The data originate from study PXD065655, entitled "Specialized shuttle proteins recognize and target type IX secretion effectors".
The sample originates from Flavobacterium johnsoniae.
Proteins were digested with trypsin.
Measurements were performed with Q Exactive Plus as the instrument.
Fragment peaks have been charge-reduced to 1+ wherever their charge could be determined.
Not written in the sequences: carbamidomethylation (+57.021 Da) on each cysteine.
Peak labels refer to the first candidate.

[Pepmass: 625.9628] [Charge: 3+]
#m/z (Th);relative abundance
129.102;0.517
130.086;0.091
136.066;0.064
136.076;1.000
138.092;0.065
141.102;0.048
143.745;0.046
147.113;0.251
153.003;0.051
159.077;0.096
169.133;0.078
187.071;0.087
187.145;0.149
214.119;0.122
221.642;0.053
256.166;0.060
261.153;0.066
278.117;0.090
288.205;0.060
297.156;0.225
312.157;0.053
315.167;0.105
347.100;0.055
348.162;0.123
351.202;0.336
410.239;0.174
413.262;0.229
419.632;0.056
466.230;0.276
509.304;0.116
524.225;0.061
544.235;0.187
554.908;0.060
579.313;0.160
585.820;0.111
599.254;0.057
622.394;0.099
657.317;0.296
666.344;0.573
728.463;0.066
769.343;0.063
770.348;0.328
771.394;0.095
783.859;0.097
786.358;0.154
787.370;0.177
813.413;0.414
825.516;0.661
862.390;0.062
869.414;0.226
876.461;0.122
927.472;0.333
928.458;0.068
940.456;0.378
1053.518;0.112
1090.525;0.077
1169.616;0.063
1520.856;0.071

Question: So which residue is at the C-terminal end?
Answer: Lysine, written K.

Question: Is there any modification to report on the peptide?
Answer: No, none to report.

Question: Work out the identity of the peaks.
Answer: 147.113 y1, 351.202 y3, 466.230 y4, 579.313 y5, 666.344 y6, 813.413 y7, 1090.525 y9, 187.071 b2, 315.167 b3, 544.235 b5, 657.317 b6, 786.358 b7, 129.102 y1-H2O, 130.086 y1-NH3, 297.156 b3-H2O, 769.343 b7-NH3, 159.077 a2, 136.076 Imm-Y

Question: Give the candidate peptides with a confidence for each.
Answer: DAKDNLEYNFSIDGFK
Reliability: 0.99
Close rivals: -

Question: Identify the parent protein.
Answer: Uncharacterized protein (SAMN05444388_109109, A0A1M5S3I2), residues 62 to 77.

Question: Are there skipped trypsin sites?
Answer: 1 found, after K3.